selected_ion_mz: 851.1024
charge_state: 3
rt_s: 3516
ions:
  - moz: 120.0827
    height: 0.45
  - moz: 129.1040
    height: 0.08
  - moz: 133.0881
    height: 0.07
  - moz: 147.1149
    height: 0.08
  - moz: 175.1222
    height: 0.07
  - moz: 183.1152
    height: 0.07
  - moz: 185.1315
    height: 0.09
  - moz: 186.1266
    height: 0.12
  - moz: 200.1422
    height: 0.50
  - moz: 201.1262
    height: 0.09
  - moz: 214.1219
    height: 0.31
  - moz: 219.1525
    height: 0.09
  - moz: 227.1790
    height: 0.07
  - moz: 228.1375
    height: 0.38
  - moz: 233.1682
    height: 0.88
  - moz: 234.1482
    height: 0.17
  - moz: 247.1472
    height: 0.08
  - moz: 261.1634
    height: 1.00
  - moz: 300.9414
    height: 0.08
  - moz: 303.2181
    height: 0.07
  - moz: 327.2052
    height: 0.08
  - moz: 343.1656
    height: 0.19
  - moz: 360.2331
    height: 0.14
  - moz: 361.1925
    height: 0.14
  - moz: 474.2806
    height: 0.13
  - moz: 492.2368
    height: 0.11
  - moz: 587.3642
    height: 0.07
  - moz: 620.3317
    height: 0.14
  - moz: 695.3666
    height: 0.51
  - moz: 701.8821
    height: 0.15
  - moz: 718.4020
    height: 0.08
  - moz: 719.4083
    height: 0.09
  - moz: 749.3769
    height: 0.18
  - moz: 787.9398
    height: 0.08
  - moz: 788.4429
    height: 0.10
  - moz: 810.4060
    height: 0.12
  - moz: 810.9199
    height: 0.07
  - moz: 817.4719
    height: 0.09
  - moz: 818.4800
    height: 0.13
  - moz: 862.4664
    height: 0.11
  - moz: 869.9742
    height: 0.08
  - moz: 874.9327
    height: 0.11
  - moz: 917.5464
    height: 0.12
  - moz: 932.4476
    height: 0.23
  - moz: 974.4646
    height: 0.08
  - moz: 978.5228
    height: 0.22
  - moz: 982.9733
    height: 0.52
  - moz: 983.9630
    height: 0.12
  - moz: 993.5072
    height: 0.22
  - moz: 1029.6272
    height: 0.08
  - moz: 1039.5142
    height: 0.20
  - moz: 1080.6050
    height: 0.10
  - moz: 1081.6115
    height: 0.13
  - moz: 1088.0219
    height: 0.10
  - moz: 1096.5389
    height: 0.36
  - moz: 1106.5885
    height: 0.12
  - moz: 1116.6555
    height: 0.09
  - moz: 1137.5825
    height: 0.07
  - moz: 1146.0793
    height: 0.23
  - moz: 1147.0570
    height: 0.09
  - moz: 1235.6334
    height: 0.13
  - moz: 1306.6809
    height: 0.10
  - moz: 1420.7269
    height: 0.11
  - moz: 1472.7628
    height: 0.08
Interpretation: IFVNLTDEAQNAEIMIEKEESK, probability 0.99
Mods: none
Formula: C110H179N27O40S
Theoretical neutral mass: 2550.2523 Da
Precursor mass error: +12.9 ppm
From protein: DNA-directed RNA polymerase subunit alpha (rpoA, A0A1D2KUK9)
Organism: Brochothrix thermosphacta
Measured neutral mass: 2550.285 Da
Marked peaks: b2 at 261.16; a2 at 233.17; y17^2+ at 982.97; internal NL-CO at 200.14; imm(F) at 120.08; internal NL at 228.14; y19^2+ at 1096.54; internal VN at 214.12; y16^2+ at 932.45; y20^2+ at 1146.08; y8 at 993.51; y18^2+ at 1039.51; y6 at 749.38; y2 at 234.15; b3 at 360.23; internal FVN at 361.19; y5 at 620.33; b4 at 474.28; y10 at 1235.63; y9 at 1106.59; internal VN-CO at 186.13; y14^2+ at 810.41; y12 at 1420.73; y4 at 492.24; y15^2+ at 874.93; y7 at 862.47; y19-NH3^2+ at 1088.02; y11 at 1306.68; internal FV-CO at 219.15; y17-NH3^2+ at 974.46; internal FV at 247.15; y1-H2O at 129.10; y1 at 147.11; internal VNL at 327.21; b5 at 587.36

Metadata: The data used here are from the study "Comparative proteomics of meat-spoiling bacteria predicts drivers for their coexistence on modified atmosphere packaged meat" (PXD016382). Conditions of this sample: material: bacterial cells; medium: meat simulation medium; time: exponential growth phase. Cleaved with trypsin. Acquired on Q Exactive HF-X with HCD.